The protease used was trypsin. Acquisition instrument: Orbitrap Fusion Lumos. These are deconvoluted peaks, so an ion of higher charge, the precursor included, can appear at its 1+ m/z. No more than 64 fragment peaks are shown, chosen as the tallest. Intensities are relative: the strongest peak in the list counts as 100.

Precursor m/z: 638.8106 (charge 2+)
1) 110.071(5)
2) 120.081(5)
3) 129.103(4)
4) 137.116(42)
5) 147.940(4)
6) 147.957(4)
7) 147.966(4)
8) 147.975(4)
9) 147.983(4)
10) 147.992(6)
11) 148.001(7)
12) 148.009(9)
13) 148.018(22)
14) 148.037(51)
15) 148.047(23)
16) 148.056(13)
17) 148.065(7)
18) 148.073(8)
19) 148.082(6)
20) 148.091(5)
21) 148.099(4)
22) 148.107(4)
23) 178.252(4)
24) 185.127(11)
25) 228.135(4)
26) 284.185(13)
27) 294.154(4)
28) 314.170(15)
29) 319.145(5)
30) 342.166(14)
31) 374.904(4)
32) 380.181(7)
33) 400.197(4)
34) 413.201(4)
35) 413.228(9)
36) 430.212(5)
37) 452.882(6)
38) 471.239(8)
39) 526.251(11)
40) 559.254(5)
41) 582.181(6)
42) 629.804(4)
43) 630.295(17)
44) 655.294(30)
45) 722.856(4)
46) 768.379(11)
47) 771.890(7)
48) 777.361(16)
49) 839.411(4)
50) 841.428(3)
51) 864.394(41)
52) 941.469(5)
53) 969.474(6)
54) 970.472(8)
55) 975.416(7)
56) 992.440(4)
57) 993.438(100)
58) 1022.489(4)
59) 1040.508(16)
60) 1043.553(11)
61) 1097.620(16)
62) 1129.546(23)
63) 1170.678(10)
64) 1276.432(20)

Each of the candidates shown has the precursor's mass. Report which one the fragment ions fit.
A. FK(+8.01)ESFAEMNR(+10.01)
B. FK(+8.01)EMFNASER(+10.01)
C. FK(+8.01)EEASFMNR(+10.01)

A, that is, FK(+8.01)ESFAEMNR(+10.01). Per candidate, the matched b and y ions number 10 for A, 7 for B and 7 for C.

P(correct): 0.99
Matched peaks:
immonium F 120.08
y1+ 185.13
b2+ 284.19
y6-H2O++ 380.18
b3+ 413.23
y3+ 430.21
y4+ 559.25
parent-H2O++ 629.80
y5+ 630.30
y6+ 777.36
y7+ 864.39
y8-H2O+ 975.42
y8+ 993.44
y9+ 1129.55